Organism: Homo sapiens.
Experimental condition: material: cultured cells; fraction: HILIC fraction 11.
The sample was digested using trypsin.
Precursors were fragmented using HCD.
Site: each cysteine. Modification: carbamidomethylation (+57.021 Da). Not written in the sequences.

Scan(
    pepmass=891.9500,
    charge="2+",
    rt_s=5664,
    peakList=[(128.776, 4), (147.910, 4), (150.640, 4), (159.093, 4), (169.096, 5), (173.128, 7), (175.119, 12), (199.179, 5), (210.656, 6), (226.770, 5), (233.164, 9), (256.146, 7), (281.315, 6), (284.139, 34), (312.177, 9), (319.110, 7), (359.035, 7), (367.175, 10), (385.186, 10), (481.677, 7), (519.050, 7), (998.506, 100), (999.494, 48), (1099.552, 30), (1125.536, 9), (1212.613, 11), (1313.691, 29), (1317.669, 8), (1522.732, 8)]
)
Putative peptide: NAPWTLTPEFLAEHR via the M+1 peak (fair); N(deam)APWTLTPEFLAEHR (speculative)
A deamidated peptide is hard to tell from a heavier isotope of the unmodified one.
Interpreted peaks under the best match:
- 998.506: y8
- 284.139: int. PW
- 1099.552: y9
- 1313.691: y11
- 175.119: y1
- 385.186: int. PWT
- 367.175: int. PWT-H2O
- 312.177: y2
- 256.146: int. PW-CO
- 169.096: int. AP
- 159.093: imm(W)